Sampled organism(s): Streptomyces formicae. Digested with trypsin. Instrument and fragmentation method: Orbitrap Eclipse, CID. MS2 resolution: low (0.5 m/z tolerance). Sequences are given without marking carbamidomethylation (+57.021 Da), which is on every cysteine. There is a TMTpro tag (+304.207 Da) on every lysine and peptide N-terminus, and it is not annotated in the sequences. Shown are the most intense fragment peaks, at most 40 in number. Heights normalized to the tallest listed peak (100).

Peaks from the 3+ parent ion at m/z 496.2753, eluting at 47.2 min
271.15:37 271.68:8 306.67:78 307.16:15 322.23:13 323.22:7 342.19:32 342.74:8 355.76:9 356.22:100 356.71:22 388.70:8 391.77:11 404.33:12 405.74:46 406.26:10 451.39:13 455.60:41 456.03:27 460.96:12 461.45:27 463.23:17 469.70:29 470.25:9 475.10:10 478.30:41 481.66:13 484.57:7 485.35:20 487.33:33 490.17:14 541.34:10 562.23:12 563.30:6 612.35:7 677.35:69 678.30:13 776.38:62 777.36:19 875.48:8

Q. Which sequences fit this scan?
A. VHAVVDGACVR
Chance of being right: 99%

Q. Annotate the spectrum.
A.
ion	m/z
b4 2+	356.22
b3 2+	306.67
y6	677.35
y7	776.38
b5 2+	405.74
b2 2+	271.15
y4-H2O	487.33
y7 13C	777.36
b6 2+	463.23
y6 13C	678.30
y5	562.23
b1	404.33
b2	541.34
y7 2+	388.70
y8	875.48
b3	612.35